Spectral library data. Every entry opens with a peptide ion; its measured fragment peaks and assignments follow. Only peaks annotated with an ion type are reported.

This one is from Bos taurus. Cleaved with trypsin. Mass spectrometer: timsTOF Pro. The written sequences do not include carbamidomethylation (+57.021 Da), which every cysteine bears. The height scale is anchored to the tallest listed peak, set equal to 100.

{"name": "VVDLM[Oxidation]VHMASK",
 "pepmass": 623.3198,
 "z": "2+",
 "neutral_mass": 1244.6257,
 "ms2": {"314.168": [7, "b3"], "384.169": [6, "internal M[Oxidation]VH"], "436.219": [19, "y4"], "439.212": [8, "internal VHMA"], "475.218": [15, "internal VDLM[Oxidation]"], "524.246": [19, "y9++"], "573.275": [28, "y5"], "672.336": [19, "y6"], "673.363": [13, "b6"], "755.380": [8, "y7-CH4SO"], "810.412": [11, "b7"], "819.374": [38, "y7"], "932.472": [13, "y8"], "941.445": [6, "b8"], "983.494": [41, "y9-CH4SO"], "1029.486": [6, "y9-H2O"], "1047.490": [100, "y9"], "1146.563": [12, "y10"]}}
Assignment confidence: 99%